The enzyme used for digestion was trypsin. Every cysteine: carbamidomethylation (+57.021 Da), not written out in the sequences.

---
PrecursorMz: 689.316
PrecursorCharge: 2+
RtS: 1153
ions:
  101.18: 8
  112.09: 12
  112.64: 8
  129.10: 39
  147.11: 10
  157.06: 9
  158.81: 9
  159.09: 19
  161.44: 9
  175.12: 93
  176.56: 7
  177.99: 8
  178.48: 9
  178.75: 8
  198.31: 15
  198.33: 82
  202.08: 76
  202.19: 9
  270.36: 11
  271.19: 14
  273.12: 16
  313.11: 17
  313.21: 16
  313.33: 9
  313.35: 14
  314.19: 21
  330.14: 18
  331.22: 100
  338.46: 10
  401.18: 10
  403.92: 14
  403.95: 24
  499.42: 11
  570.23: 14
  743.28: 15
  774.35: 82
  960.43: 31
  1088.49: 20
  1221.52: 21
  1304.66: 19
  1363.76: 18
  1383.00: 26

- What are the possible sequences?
  SNAGAWGSNSDRR (confident)

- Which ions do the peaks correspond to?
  {"y(1)": 175.12, "y(2)": 331.22, "b(2)": 202.08, "b(3)": 273.12, "b(4)": 330.14, "b(5)": 401.18, "y(2)-H2O": 313.21, "y(2)-NH3": 314.19, "y(7)-NH3": 774.35, "y(8)-NH3": 960.43, "y(10)-NH3": 1088.49, "b(4)-NH3": 313.11, "b(6)-NH3": 570.23, "imm R-NH3": 112.09, "imm W": 159.09}

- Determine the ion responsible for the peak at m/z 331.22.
  m/z 331.22 is due to y(2), that is, the last 2 residues (RR), charge 1+.

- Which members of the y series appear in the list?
  y1 and y2.